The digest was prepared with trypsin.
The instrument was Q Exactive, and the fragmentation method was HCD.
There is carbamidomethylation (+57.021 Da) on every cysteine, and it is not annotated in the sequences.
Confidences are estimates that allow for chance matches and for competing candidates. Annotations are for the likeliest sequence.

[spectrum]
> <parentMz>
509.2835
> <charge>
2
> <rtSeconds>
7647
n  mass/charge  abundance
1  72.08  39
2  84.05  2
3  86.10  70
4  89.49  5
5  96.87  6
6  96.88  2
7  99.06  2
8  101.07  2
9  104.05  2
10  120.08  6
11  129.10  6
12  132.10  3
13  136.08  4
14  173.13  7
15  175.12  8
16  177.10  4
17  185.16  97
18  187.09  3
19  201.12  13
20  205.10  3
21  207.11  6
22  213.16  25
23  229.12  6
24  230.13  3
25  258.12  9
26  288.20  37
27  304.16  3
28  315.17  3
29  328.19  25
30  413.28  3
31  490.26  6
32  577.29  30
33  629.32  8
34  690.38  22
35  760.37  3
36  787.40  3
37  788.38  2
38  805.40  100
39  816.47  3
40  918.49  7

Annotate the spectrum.
175.12: y1
288.20: y2
490.26: y4
577.29: y5
690.38: y6
805.40: y7
918.49: y8
213.16: b2
328.19: b3
787.40: y7-H2O
788.38: y7-NH3
185.16: a2
173.13: int(IS-CO)
201.12: int(IS)
229.12: int(ID)
72.08: imm(V)
86.10: imm(L/I)

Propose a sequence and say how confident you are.
VIDISSDLR (prob. 0.99)

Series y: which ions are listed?
y1, y2, y4, y5, y6, y7 and y8.

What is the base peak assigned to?
Identity of m/z 805.40: y7 - the last 7 residues (DISSDLR), charge 1+.

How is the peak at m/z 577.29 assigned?
That's y5 at m/z 577.29, in other words the last 5 residues (SSDLR), charge 1+.

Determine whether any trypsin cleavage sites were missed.
Zero missed sites.